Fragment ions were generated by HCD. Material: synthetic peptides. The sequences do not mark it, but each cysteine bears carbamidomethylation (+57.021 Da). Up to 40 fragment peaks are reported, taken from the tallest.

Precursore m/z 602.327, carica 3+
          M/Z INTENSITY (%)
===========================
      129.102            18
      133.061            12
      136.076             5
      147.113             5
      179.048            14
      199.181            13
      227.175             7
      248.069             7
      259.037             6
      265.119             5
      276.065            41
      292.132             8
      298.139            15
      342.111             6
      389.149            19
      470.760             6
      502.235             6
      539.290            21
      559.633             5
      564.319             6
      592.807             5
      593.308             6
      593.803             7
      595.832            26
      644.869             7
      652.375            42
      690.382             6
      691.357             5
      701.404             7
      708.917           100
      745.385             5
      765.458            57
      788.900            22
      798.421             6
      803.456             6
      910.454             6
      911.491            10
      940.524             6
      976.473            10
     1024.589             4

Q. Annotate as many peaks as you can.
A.
  129.102 y1-18
  147.113 y1
  199.181 int IL-28
  227.175 int IL
  248.069 a2
  276.065 b2
  389.149 b3
  470.760 y7^2
  502.235 b4
  539.290 y8^2
  595.832 y9^2
  652.375 y10^2
  708.917 y11^2
  765.458 y12^2
  803.456 y6

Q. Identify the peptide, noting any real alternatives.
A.
* DCILLIHHLCINRK (firm, 99%)

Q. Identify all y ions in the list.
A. y1, y6, y7, y8, y9, y10, y11 and y12.

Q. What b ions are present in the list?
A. b2, b3 and b4.

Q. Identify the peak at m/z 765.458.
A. The signal at m/z 765.458 is annotated y12^2: the last 12 residues (ILLIHHLCINRK), charge 2+.